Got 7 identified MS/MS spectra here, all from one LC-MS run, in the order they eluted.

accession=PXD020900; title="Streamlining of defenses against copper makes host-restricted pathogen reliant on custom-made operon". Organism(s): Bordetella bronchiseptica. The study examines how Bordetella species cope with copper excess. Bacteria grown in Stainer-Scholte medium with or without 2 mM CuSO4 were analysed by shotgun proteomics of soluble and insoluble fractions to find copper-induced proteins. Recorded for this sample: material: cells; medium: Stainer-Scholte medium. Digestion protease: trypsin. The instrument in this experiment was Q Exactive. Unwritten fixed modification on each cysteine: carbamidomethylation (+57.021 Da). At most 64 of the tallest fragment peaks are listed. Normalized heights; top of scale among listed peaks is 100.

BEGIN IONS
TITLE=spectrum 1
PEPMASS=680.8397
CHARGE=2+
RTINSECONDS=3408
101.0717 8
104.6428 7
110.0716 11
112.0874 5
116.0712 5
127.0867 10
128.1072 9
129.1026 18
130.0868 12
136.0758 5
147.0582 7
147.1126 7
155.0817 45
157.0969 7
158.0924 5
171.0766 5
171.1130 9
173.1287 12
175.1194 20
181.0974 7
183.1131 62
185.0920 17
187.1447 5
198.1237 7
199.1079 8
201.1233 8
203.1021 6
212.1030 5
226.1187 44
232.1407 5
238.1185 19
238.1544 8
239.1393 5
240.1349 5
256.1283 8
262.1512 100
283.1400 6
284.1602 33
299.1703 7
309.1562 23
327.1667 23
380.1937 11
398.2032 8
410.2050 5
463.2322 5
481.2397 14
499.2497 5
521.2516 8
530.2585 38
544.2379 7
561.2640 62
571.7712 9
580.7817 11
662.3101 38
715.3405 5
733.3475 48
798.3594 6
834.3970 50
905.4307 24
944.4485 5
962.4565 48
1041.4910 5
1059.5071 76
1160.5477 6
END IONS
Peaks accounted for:
mz,ion
262.15,y2
1059.51,y11
561.26,y5
183.11,b2-18
834.40,y8
962.46,y10
733.35,y7
155.08,internal PG
226.12,internal PGA
662.31,y6
530.26,y11^2+
284.16,b3-18
905.43,y9
327.17,internal TPGA
175.12,y1
238.12,internal TPG-18
185.09,internal PS
173.13,a2
580.78,y12^2+
127.09,internal PG-28
171.11,internal TP-28
571.77,y12-18^2+
521.25,y11-18^2+
201.12,b2
398.20,internal PGATA
199.11,internal TP
256.13,internal TPG
181.10,internal TP-18
544.24,y5-17
157.10,internal PS-28
203.10,internal TT
1160.55,y12
112.09,R-17 immonium
944.45,y10-18
158.09,y1-17
1041.49,y11-18
715.34,y7-18
499.25,internal PGATAT
Best hit: VTTPGATATPSDSR
Est. probability: 0.99
Theoretical neutral mass: 1359.6630 Da
Explained intensity: 81%
Measured neutral mass: 1359.665 Da

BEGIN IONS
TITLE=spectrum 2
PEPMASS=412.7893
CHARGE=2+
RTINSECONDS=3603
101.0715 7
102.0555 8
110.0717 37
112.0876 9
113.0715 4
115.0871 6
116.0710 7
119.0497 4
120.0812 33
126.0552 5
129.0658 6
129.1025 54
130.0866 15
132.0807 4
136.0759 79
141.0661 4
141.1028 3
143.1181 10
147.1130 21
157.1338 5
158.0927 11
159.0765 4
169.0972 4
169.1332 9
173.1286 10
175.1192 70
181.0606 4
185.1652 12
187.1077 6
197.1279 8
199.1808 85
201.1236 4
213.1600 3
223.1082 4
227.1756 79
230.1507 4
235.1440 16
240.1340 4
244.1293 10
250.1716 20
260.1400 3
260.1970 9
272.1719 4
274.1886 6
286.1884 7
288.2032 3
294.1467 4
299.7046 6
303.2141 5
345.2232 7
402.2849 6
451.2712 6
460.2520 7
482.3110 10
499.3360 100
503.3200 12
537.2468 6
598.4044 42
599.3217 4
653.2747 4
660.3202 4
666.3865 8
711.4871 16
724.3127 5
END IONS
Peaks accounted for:
mz,ion
499.34,y4
199.18,a2
227.18,b2
175.12,y1
598.40,y5
250.17,y4^2+
711.49,y6
185.17,internal LV-28
158.09,y1-17
482.31,y4-17
112.09,R-17 immonium
169.13,internal VP-28
197.13,internal VP
286.19,y2-17
402.28,y3
299.70,y5^2+
303.21,y2
213.16,internal LV
Best hit: ILVPVKR
Est. probability: 0.99
Theoretical neutral mass: 823.5644 Da
Explained intensity: 51%
Measured neutral mass: 823.564 Da

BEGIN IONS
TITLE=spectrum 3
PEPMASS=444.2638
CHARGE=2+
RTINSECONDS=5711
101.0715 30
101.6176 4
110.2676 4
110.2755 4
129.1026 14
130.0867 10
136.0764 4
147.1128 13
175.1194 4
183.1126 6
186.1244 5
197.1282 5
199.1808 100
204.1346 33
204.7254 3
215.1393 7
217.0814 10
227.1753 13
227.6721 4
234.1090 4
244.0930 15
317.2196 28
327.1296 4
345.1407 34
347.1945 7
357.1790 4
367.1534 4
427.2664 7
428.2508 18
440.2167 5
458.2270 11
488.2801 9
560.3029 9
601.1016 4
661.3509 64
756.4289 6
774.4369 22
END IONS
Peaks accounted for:
mz,ion
199.18,a2
661.35,y6
345.14,internal TDQ
204.13,y2
101.07,Q immonium
317.22,y3
774.44,y7
428.25,y4-17
244.09,internal DQ
129.10,y1-18
227.18,b2
147.11,y1
458.23,internal LTDQ
217.08,internal TD
130.09,y1-17
560.30,y5
215.14,internal LT
427.27,y4-18
756.43,y7-18
186.12,y2-18
197.13,internal LT-18
357.18,internal DQL
327.13,internal TDQ-18
Best hit: LLTDQLGK
Est. probability: 0.99
Theoretical neutral mass: 886.5124 Da
Explained intensity: 88%
Measured neutral mass: 886.513 Da

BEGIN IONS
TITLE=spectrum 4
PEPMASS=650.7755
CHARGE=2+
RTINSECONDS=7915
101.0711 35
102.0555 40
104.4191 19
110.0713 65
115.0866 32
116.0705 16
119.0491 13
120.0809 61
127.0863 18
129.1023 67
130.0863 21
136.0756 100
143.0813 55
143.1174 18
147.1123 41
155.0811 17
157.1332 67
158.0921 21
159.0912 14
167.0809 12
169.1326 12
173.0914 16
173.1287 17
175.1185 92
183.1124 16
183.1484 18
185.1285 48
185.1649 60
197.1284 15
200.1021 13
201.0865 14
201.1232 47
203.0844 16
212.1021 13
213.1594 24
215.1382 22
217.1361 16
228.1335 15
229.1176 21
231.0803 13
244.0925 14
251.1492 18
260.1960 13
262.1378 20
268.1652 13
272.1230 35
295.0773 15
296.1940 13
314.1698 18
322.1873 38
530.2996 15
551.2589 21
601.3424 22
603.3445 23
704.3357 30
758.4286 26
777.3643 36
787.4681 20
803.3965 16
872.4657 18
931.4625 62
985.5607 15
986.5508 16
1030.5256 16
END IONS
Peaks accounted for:
mz,ion
175.12,y1
120.08,F immonium
322.19,y2
777.36,y6
101.07,Q immonium
158.09,y1-17
295.08,b2
159.09,W immonium
231.08,b2-64
Best hit: M[Oxidation]M[Oxidation]QTPWGDFR
Est. probability: 0.90
Theoretical neutral mass: 1299.5376 Da
Explained intensity: 18%
Measured neutral mass: 1299.536 Da

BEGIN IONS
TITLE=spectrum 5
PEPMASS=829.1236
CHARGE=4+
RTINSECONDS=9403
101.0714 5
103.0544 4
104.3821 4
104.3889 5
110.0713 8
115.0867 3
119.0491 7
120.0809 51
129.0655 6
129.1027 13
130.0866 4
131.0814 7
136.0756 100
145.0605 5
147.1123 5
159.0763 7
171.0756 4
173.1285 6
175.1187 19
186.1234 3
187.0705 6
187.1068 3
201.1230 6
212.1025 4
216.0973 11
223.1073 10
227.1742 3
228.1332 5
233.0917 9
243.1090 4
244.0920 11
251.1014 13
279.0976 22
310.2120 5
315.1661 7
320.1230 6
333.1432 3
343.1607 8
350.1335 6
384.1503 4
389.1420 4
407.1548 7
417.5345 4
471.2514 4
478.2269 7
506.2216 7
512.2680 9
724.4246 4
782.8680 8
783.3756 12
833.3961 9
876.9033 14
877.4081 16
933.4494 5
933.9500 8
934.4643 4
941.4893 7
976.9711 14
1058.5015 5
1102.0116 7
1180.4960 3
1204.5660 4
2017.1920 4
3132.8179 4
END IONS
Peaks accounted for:
mz,ion
136.08,Y immonium
120.08,F immonium
279.10,b2
175.12,y1
877.41,y16^2+ 13C
876.90,y16^2+
976.97,y18^2+
251.10,a2
783.38,y14^2+ 13C
244.09,internal DAG
216.10,internal QS
833.40,y15^2+
782.87,y14^2+
933.95,y17^2+ 13C
110.07,H immonium
343.16,internal DAGV
1102.01,y20^2+
506.22,b5
315.17,internal AGVS
159.08,internal TG
478.23,a5
407.15,b4
131.08,internal TG-28
173.13,internal SL-28
187.07,internal DA
320.12,internal DGF
350.13,b3
129.07,internal AG
201.12,internal SL
101.07,Q immonium
145.06,internal SG
228.13,internal AGV
1058.50,y19^2+
933.45,y17^2+
389.14,b4-18
187.11,internal VS
1180.50,b13-18
Best hit: YDAGVSGAADGFSYSLSTGYGQSHGFNATNRR
Est. probability: 0.90
Theoretical neutral mass: 3312.4820 Da
Explained intensity: 77%
Measured neutral mass: 3312.465 Da

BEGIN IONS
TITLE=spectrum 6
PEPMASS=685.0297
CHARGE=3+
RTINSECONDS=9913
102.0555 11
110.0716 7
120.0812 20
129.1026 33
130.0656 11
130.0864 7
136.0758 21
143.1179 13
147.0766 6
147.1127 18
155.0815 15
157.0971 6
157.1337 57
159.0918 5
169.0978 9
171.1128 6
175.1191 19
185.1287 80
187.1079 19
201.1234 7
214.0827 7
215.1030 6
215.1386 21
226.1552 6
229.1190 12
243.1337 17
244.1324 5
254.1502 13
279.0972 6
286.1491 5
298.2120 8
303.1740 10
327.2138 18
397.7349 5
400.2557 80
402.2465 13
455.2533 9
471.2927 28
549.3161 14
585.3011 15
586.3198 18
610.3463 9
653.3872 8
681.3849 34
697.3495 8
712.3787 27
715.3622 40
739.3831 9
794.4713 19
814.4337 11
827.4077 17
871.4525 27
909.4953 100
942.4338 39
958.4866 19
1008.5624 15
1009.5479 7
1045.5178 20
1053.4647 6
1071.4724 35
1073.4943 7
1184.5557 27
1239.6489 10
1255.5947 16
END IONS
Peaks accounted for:
mz,ion
909.50,b8
400.26,y4
715.36,y7
681.38,b6
129.10,y1-18
471.29,y5
871.45,y9
1045.52,y11
958.49,y10
187.11,internal VS
794.47,b7
586.32,y6
147.11,y1
327.21,b3
827.41,b16^2+
155.08,internal PG
1008.56,b9
254.15,internal PGV
143.12,a2
229.12,internal LD
814.43,y8
102.06,E immonium
1239.65,b12
455.25,b8^2+
169.10,internal AP
610.35,b5
653.39,a6
697.35,y7-18
130.09,y1-17
201.12,internal LD-28
171.11,b2
157.10,internal GV
215.10,internal DV
159.09,W immonium
397.73,b7^2+
Best hit: AVRPWALDVSSGVEDAPGVK
Est. probability: 0.99
Theoretical neutral mass: 2052.0640 Da
Explained intensity: 56%
Measured neutral mass: 2052.067 Da
Probably co-isolated: IALEDDYFVQR (2+), giving y1 175.12, b2 185.13, b3 298.21, y3 402.25, y4 549.32, y5 712.38, y7 942.43, y8 1071.47, y9 1184.56, y10 1255.59

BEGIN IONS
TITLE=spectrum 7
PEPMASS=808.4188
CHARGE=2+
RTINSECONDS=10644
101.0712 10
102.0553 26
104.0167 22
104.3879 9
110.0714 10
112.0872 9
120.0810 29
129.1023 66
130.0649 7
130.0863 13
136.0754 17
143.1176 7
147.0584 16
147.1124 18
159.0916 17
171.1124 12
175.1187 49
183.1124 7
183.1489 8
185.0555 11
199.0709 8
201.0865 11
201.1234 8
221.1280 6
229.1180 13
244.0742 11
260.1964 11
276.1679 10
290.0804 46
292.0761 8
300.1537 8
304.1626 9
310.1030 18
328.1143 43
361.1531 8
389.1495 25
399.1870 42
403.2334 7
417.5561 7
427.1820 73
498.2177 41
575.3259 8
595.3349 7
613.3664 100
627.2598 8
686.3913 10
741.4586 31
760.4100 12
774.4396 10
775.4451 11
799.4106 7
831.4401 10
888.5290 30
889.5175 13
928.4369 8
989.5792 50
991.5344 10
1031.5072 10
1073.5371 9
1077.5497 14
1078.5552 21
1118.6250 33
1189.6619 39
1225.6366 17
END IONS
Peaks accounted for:
mz,ion
613.37,y5
427.18,b4
989.58,y8
175.12,y1
328.11,b3
399.19,a4
498.22,b5
1189.66,y10
1118.63,y9
741.46,y6
888.53,y7
120.08,F immonium
102.06,E immonium
310.10,b3-18
229.12,internal EV
171.11,internal VA
201.09,internal AE
276.17,internal FK
101.07,Q immonium
304.16,y2
112.09,R-17 immonium
627.26,b6
201.12,internal EV-28
300.15,internal EVA
199.07,b2
595.33,y10^2+
799.41,parent-18^2+
143.12,internal VA-28
403.23,y3
Best hit: [Gln->pyro-Glu]-QSEVAETFKPLVER
Est. probability: 0.99
Theoretical neutral mass: 1614.8253 Da
Explained intensity: 59%
Measured neutral mass: 1614.823 Da